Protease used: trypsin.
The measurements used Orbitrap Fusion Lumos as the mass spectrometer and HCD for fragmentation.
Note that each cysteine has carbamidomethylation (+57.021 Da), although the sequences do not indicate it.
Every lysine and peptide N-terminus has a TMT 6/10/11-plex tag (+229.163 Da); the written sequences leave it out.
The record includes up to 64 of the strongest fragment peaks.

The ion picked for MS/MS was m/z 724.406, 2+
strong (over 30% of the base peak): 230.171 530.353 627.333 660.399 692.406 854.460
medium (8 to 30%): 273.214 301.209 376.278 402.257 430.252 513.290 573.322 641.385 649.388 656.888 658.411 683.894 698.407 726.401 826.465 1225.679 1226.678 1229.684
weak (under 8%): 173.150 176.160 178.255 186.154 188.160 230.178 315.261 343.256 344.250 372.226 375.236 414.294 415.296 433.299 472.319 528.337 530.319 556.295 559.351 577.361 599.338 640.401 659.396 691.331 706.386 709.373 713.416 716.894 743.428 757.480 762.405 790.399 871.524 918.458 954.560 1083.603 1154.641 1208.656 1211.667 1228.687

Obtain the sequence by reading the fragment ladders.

A precursor at m/z 724.406 with charge 2+ means a neutral mass of 1446.797 Da.

y fragments, read from the C-terminus, starting with one water and one proton (19.018):
y1 376.278: +357.260 = K(+229.16)
y2 433.299: +57.021 = G
y3 530.353: +97.054 = P
y4 658.411: +128.058 = Q
y5 757.480: +99.069 = V
y6 871.524: +114.044 = N
Taking the last y ion from MH+ leaves 576.28 = a gap, not read here

b series from the N-terminal end, starting value H+ (1.007):
b1 301.209: +300.202 = A with the terminal +229.16
b2 430.252: +129.043 = E
b4 691.331: +261.079 = maybe C(+57.02) + T, or M(+15.99) + N; order not shown
b5 790.399: +99.068 = V
b6 918.458: +128.059 = Q
What remains between the final b ion and the whole peptide (MH+, less water)? 511.34 = a gap, not read here

b 430.252 plus y 871.524 differs from the neutral mass plus two protons by 147.04 = M(+15.99)

The peptide in the match is AEM[Oxidation]NVQPGK, at 1446.791 Da by calculation.

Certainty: 0.99
Peak assignments: 230.171 is tag ion, 273.214 is a1, 301.209 is b1, 376.278 is y1, 402.257 is a2, 430.252 is b2, 433.299 is y2, 513.290 is b3-CH4SO, 530.353 is y3, 627.333 is b4-CH4SO, 640.401 is y4-H2O, 641.385 is y4-NH3, 658.411 is y4, 691.331 is b4, 692.406 is precursor-CH4SO^2, 726.401 is b5-CH4SO, 757.480 is y5, 762.405 is a5, 790.399 is b5, 854.460 is b6-CH4SO, 871.524 is y6, 918.458 is b6, 954.560 is y7-CH4SO, 1083.603 is y8-CH4SO